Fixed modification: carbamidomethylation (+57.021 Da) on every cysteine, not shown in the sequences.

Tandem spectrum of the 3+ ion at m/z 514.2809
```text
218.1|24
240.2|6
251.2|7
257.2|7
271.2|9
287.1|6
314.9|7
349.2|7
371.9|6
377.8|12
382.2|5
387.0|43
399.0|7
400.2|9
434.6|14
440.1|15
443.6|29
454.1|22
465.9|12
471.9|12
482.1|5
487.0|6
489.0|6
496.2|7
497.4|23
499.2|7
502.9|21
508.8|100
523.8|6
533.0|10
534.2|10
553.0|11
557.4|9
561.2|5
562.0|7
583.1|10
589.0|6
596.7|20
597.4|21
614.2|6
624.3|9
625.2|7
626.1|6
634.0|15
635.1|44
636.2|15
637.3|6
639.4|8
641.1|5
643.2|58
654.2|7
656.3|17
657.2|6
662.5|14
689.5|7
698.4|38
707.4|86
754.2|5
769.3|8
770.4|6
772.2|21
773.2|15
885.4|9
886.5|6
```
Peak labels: y2 = 218.1, y3 = 349.2, y7++ = 387.0, y8++ = 443.6, b8++ = 454.1, y5 = 534.2, y10++ = 557.4, b10++ = 561.2, b11++ = 596.7, y11++ = 614.2, y6 = 635.1, y6 isotope = 636.2, y12++ = 643.2, b6 = 656.3, b6 isotope = 657.2, b12++ = 662.5, b7 = 769.3, y7 = 772.2, y8 = 885.4, y8 isotope = 886.5
Candidates, best first:
1) KKGNVEIHTNAMAK, probability 0.99
Elemental formula: C65H113N21O20S
Calculated monoisotopic mass: 1539.8191 Da
Precursor error: +1.1 ppm
Share of listed intensity explained: 38%
Bonds covered: 10 of 13
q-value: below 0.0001

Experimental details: Sample source (organism): Bacillus subtilis subsp. subtilis NCIB 3610 = ATCC 6051 = DSM 10. Sample conditions: strain: NCIB 3610; material: pellicle biofilm cells; time: 32 h. Cleavage enzyme: trypsin. Method used for fragmentation: HCD. Fragments were measured at unit resolution, so match them within 0.5 m/z.